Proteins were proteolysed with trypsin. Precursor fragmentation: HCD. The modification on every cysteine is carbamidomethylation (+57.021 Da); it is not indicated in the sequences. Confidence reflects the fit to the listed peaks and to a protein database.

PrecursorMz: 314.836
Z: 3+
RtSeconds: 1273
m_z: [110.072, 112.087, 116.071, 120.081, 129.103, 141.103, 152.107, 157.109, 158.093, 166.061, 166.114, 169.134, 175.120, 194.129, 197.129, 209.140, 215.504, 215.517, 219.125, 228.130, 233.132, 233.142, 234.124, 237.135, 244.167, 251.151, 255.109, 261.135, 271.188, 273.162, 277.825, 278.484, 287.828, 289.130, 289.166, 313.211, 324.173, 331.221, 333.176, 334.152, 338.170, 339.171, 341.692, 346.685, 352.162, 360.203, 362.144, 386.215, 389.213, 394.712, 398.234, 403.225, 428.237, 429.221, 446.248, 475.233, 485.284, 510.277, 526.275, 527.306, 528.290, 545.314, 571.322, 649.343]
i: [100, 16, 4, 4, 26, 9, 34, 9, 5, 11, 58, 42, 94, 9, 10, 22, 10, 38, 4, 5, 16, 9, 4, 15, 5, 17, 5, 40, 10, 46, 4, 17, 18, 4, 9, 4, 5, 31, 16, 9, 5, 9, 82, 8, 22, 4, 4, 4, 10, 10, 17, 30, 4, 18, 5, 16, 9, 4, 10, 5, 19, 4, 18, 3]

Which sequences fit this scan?
M[Oxidation]LHVDRR
Match probability: 0.99
Also possible: none in contention

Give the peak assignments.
[(175.12, "y_1"), (331.22, "y_2"), (166.11, "y_2(2+)"), (446.25, "y_3"), (545.31, "y_4"), (273.16, "y_4(2+)"), (341.69, "y_5(2+)"), (228.13, "y_5(3+)"), (398.23, "y_6(2+)"), (157.11, "y_1-H2O"), (158.09, "y_1-NH3"), (313.21, "y_2-H2O"), (428.24, "y_3-H2O"), (429.22, "y_3-NH3"), (527.31, "y_4-H2O"), (528.29, "y_4-NH3"), (333.18, "y_5-NH3(2+)"), (197.13, "b_2-CH4SO"), (233.13, "a_2"), (209.14, "internal HV-CO"), (237.14, "internal HV"), (251.15, "internal LH"), (352.16, "internal HVD"), (110.07, "imm. H"), (112.09, "imm. R-NH3")]